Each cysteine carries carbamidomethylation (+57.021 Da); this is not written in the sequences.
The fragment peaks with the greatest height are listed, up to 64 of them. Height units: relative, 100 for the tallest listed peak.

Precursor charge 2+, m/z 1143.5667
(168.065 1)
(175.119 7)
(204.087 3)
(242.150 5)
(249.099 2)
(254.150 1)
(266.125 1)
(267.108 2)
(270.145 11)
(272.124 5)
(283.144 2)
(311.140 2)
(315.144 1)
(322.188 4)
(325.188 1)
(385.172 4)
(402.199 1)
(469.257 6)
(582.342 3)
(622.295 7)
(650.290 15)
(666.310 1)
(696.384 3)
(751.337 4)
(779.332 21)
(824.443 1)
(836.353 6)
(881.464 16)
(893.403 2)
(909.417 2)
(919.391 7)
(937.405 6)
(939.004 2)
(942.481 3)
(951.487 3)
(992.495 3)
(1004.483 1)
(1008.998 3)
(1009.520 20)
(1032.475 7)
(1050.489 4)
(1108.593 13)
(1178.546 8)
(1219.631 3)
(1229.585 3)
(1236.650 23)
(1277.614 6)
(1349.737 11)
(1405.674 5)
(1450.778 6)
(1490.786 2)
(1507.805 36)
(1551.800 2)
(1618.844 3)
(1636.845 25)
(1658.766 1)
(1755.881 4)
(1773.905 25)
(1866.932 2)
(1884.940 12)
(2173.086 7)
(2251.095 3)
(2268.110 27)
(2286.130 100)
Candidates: {"(+42.01)-AGVDQHEGTIQVQGQNLFFR": 0.99}
Calculated mass: 2285.1189 Da; Error: -0.0 ppm; Explained intensity: 89%; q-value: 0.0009; Protein match: Putative protein-lysine deacylase ABHD14B (Abhd14b, Q8VCR7); Location: 2-21; Protein's organism: Mus musculus; Observed mass: 2285.119 Da; Order not fixed by the main ion series: G2-V3
What each peak is:
* 175.12 = y1
* 242.15 = a3
* 249.10 = internal HE-H2O
* 266.13 = internal QH
* 267.11 = internal HE
* 270.15 = b3
* 272.12 = internal GVD
* 322.19 = y2
* 385.17 = b4
* 469.26 = y3
* 582.34 = y4
* 622.30 = a6
* 650.29 = b6
* 696.38 = y5
* 751.34 = a7
* 779.33 = b7
* 824.44 = y6
* 836.35 = b8
* 881.46 = y7
* 919.39 = b9-H2O
* 937.41 = b9
* 942.48 = y16-H2O++
* 951.49 = y16++
* 992.50 = y8-NH3
* 1009.00 = y17++
* 1009.52 = y8
* 1032.48 = b10-H2O
* 1050.49 = b10
* 1108.59 = y9
* 1178.55 = b11
* 1219.63 = y10-NH3
* 1236.65 = y10
* 1277.61 = b12
* 1349.74 = y11
* 1405.67 = b13
* 1450.78 = y12
* 1490.79 = y13-NH3
* 1507.81 = y13
* 1618.84 = y14-H2O
* 1636.85 = y14
* 1755.88 = y15-H2O
* 1773.91 = y15
* 1884.94 = y16-NH3
* 2173.09 = y19
* 2286.13 = precursor

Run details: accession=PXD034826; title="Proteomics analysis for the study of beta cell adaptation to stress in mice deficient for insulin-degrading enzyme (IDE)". Material from Mus musculus was analysed. Sample details: strain: NOD; material: pancreatic islets. Proteolytic enzyme: trypsin. Acquisition was done on timsTOF. Processing: isotope clusters collapsed and converted to charge 1; other peaks left as measured.